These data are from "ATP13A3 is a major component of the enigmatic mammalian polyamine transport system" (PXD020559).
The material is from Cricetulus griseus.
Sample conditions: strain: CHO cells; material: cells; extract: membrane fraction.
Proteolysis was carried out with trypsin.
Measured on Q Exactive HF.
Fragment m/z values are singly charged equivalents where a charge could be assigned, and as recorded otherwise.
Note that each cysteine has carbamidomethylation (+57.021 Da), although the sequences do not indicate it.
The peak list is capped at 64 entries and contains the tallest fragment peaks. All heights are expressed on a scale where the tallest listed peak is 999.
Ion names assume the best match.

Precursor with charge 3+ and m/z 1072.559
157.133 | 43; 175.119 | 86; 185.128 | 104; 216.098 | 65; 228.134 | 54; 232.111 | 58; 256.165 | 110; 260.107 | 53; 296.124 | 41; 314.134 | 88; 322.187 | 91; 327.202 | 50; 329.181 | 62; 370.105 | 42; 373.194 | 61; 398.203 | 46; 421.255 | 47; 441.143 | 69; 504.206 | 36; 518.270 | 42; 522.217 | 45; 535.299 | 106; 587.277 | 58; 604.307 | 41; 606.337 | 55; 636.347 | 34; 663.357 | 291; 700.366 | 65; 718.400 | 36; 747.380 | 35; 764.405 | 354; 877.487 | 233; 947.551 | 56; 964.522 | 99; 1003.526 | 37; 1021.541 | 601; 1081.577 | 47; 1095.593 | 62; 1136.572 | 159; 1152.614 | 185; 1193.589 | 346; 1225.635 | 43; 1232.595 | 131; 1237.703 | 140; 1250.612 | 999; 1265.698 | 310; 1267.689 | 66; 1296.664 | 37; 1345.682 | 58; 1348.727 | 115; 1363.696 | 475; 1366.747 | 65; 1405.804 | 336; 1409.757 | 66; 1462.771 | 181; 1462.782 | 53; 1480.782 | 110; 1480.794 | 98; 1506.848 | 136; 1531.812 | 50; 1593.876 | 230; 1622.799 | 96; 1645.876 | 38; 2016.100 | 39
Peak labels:
a2	157.133
y1	175.119
b2	185.128
int TN	216.098
int NL	228.134
int CV-CO	232.111
b3	256.165
int CV	260.107
y2	322.187
b4	327.202
int ITN	329.181
y3	421.255
y4-NH3	518.270
y4	535.299
b6-NH3	587.277
b6	604.307
y5	606.337
y6	663.357
b7-NH3	700.366
y7-NH3	747.380
y7	764.405
y8	877.487
y9	964.522
y10-H2O	1003.526
y10	1021.541
b10	1095.593
y11	1136.572
b11	1152.614
y12	1193.589
y13-H2O	1232.595
a12	1237.703
y13	1250.612
b12	1265.698
b26-H2O(2+)	1296.664
y14-H2O	1345.682
b13-H2O	1348.727
y14	1363.696
b13	1366.747
y15	1462.771
b14-H2O	1462.782
b14	1480.794
b15	1593.876
y16	1622.799
Matches: {"LAAAYNLLQHGITNLCVIGGDGSLTGANVFR": "99%"}
Formula: C141H227N41O43S
Monoisotopic mass: 3214.6557 Da
Matched intensity: 82%
Residues the ladder does not order: L1-A2, Y5-N6, L7-H10